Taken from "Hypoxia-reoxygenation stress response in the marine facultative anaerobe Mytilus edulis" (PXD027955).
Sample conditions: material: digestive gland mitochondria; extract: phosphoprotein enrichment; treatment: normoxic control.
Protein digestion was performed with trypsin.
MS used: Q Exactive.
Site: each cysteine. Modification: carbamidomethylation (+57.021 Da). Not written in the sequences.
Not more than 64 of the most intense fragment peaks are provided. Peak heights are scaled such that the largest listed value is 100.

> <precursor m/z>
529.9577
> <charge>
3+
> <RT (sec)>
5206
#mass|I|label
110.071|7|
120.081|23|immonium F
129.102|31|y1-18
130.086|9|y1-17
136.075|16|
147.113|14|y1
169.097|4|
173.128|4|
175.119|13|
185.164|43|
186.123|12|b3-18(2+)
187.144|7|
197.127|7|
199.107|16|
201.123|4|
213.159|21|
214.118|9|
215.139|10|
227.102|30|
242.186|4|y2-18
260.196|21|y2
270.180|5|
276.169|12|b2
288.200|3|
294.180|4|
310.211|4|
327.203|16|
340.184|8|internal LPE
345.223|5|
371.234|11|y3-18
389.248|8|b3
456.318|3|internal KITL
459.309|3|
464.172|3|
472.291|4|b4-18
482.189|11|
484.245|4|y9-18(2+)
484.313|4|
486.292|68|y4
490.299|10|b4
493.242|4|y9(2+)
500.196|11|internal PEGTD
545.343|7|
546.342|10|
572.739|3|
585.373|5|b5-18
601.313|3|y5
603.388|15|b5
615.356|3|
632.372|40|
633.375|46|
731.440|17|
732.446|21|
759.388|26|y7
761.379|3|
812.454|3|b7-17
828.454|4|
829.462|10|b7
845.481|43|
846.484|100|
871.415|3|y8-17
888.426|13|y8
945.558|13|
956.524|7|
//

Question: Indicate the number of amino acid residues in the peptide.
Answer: 14 residues long.

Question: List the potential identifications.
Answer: {"FKITLPEGTDPELK": 0.99}